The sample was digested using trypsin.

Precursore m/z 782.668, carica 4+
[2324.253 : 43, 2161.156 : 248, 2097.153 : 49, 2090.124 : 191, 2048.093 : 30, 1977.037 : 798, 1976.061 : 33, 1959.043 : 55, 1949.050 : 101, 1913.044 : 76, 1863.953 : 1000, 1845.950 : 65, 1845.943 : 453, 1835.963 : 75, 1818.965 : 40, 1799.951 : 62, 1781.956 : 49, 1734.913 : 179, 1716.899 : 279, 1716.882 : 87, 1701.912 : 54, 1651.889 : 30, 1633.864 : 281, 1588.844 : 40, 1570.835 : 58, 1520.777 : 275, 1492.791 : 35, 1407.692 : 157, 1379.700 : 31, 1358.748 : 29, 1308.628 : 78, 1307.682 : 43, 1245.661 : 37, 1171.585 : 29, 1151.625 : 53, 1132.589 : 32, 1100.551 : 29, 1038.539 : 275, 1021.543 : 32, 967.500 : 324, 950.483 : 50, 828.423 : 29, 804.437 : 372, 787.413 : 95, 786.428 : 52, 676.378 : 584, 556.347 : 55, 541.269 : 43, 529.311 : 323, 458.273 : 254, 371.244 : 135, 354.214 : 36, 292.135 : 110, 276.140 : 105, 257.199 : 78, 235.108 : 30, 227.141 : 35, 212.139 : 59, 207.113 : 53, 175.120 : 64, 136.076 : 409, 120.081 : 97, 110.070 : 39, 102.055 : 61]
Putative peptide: M[Oxidation]KPEVEQELAHVLLTELLAYQFASPVR [firm]
PTMs: oxidation on M1; Elemental formula: C142H227N35O42S; Share of listed intensity explained: 88%; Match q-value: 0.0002; Precursor neutral mass: 3126.643 Da; Order not shown by the fragments: M1-K2, P3-H11, P25-V26
Identified fragments:
| m/z | ion |
|---|---|
| 175.120 | y1 |
| 371.244 | y3 |
| 458.273 | y4 |
| 529.311 | y5 |
| 676.378 | y6 |
| 804.437 | y7 |
| 967.500 | y8 |
| 1038.539 | y9 |
| 1151.625 | y10 |
| 276.140 | b2 |
| 1308.628 | b11 |
| 1407.692 | b12 |
| 1520.777 | b13 |
| 1633.864 | b14 |
| 1734.913 | b15 |
| 1863.953 | b16 |
| 1977.037 | b17 |
| 2090.124 | b18 |
| 2161.156 | b19 |
| 354.214 | y3-NH3 |
| 786.428 | y7-H2O |
| 787.413 | y7-NH3 |
| 950.483 | y8-NH3 |
| 212.139 | b2-CH4SO |
| 1716.899 | b15-H2O |
| 1799.951 | b16-CH4SO |
| 1845.943 | b16-H2O |
| 1913.044 | b17-CH4SO |
| 1959.043 | b17-H2O |
| 2097.153 | b19-CH4SO |
| 1379.700 | a12 |
| 1492.791 | a13 |
| 1835.963 | a16 |
| 1949.050 | a17 |
| 207.113 | internal AY-CO |
| 235.108 | internal AY |
| 102.055 | E immonium |
| 110.070 | H immonium |
| 120.081 | F immonium |
| 136.076 | Y immonium |